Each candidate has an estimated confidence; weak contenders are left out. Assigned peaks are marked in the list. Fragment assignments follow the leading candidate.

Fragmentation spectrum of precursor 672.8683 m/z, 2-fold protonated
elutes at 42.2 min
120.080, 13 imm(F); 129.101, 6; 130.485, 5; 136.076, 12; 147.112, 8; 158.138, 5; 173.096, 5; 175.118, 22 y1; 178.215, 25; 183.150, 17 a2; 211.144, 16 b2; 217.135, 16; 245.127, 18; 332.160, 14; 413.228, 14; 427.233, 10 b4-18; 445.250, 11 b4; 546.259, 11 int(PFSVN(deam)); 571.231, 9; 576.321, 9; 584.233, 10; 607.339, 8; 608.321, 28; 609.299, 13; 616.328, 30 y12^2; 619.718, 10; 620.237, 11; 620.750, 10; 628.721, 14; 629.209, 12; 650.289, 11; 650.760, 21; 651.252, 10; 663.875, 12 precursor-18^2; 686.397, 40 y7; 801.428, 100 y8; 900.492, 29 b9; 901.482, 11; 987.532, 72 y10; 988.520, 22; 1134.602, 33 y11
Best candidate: LPFSVN(deam)GALAQAR 99%
Protein match: Uncharacterized protein (I4F81_009712, A0ACC3CAT4) | Location: 386-398 | Order not fixed by the main ion series: G7-L9, A10-A12

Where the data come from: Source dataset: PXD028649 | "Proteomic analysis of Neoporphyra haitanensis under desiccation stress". Taxon: Pyropia haitanensis. Sample conditions: material: thalli; treatment: desiccation to 5% relative water content. The digesting enzyme was trypsin. Fragmentation: HCD; instrument: Orbitrap Fusion Lumos.